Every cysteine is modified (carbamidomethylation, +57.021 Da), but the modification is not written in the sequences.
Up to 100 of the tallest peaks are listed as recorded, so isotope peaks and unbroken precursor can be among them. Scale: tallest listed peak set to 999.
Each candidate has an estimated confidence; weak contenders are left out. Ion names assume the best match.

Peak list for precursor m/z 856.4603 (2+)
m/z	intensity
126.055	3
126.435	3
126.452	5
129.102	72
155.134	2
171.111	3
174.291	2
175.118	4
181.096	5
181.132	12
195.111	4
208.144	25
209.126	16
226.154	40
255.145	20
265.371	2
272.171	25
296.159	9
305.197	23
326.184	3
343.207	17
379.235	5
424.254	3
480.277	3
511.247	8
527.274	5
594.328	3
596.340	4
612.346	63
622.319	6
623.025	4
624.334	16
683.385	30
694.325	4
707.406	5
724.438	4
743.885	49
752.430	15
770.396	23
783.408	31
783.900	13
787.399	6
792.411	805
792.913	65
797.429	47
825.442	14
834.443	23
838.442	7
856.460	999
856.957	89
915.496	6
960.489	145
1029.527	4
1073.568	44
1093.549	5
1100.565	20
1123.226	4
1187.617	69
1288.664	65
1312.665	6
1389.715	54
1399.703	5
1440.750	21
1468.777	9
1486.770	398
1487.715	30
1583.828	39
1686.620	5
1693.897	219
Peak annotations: 175.118: y1; 195.111: internal-PP; 208.144: b2-H2O; 209.126: b2-NH3; 226.154: b2; 255.145: y2-NH3; 272.171: y2; 296.159: internal-PPT; 305.197: b3-H2O; 326.184: y3-NH3; 343.207: y3; 424.254: b4; 511.247: internal-PPTTN; 594.328: y6-H2O; 612.346: y6; 622.319: b6-NH3; 624.334: internal-PPTTNI; 683.385: y7; 724.438: a7; 743.885: y14^2; 752.430: b7; 783.408: y15-H2O^2; 792.411: y15^2; 792.913: y15^2 isotope; 797.429: y8; 856.460: parent^2; 856.957: parent^2 isotope; 915.496: b8; 960.489: y9; 1029.527: b9; 1073.568: y10; 1100.565: b10; 1187.617: y11; 1288.664: y12; 1389.715: y13; 1440.750: b14; 1468.777: y14-H2O; 1486.770: y14; 1583.828: y15
Leading candidate: KPPTTNIYNAPTAAPR
Certainty: confident
Formula: C76H122N22O23
Monoisotopic mass: 1710.9053 Da
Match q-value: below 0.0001
Source protein: Uncharacterized protein (SMACR_01072, A0A8S8ZLU2)
Position in protein: 78-93
Observed mass: 1710.906 Da
Residues whose order the peaks leave open: P11-A13

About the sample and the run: The specimen is from Sordaria macrospora. Digestion protease: trypsin.